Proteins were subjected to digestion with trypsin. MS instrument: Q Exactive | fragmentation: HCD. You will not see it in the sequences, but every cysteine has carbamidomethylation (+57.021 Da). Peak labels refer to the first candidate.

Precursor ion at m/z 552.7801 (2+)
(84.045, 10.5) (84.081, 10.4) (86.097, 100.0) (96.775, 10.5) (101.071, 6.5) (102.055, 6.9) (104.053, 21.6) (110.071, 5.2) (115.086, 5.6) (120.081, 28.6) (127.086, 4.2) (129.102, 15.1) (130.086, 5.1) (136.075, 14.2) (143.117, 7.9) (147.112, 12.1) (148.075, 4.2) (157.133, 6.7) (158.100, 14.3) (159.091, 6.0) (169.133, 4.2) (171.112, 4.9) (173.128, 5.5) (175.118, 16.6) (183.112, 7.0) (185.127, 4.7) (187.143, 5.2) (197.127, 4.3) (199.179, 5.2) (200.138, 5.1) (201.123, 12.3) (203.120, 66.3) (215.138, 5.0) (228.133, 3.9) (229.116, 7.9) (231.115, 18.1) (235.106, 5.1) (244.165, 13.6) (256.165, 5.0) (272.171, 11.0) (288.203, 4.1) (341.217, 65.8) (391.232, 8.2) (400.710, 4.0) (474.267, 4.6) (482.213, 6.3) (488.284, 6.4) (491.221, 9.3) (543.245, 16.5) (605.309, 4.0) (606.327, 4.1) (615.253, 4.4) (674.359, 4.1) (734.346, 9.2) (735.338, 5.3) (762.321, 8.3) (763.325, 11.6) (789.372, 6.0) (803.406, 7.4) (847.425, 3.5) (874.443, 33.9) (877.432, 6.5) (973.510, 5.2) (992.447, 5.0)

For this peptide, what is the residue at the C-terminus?
Lysine (K)

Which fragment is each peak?
147.112 y1, 244.165 y2, 341.217 y3, 488.284 y4, 674.359 y5, 803.406 y6, 874.443 y7, 973.510 y8, 231.115 b2, 129.102 y1-H2O, 130.086 y1-NH3, 203.120 a2, 84.045 Imm-E-H2O, 84.081 Imm-K-NH3, 102.055 Imm-E, 104.053 Imm-M, 120.081 Imm-F, 159.091 Imm-W

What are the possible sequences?
1. MVAEWFPPK	99%

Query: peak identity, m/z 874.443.
m/z 874.443 = y7; the last 7 residues (AEWFPPK), charge 1+.

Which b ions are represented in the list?
b2.

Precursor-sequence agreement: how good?
That is an error of -1.6 ppm, since the calculated m/z is 552.7810.

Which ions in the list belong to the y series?
y1, y2, y3, y4, y5, y6, y7 and y8.